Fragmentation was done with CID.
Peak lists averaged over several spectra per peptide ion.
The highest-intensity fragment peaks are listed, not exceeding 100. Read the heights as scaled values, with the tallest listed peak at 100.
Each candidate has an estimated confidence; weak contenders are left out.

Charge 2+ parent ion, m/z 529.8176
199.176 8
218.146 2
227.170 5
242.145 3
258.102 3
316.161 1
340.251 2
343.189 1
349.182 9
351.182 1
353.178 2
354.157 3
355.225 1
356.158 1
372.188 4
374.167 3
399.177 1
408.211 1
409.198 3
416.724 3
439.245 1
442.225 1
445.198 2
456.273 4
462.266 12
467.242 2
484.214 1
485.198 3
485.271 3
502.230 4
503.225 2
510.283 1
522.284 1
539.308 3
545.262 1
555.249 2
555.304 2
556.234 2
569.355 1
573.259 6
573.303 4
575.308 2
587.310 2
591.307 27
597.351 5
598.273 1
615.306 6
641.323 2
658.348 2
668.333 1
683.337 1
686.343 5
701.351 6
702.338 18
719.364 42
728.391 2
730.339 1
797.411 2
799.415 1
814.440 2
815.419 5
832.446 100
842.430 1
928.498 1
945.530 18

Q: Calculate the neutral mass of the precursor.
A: 1057.621 Da = 2 × (m/z − 1.00728).

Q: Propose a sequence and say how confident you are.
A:
  LILQELMAK - very strong

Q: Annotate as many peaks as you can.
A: 832.446 y7; 719.364 y6; 591.307 y5; 702.338 y6-NH3; 945.530 y8; 462.266 y4; 349.182 y3; 199.176 a2; 701.351 y6-H2O; 227.170 b2; 597.351 b5; 815.419 y7-NH3; 573.303 y5-H2O; 502.230 int QELM; 242.145 int LQ; 416.724 y7^2+; 258.102 int QE; 374.167 int ELM; 218.146 y2; 445.198 int ELMA; 814.440 y7-H2O; 503.225 int QELM iso1; 340.251 b3; 355.225 int ILQ; 928.498 y8-NH3; 569.355 a5; 408.211 y7-NH3^2+; 351.182 y6-H2O^2+; 316.161 int LMA; 356.158 int ELM-H2O

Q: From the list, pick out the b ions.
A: b2, b3 and b5.

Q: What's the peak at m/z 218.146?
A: The annotation at m/z 218.146 is y2, which stands for the last 2 residues (AK), charge 1+.

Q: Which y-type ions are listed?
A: y2, y3, y4, y5, y6, y7 and y8.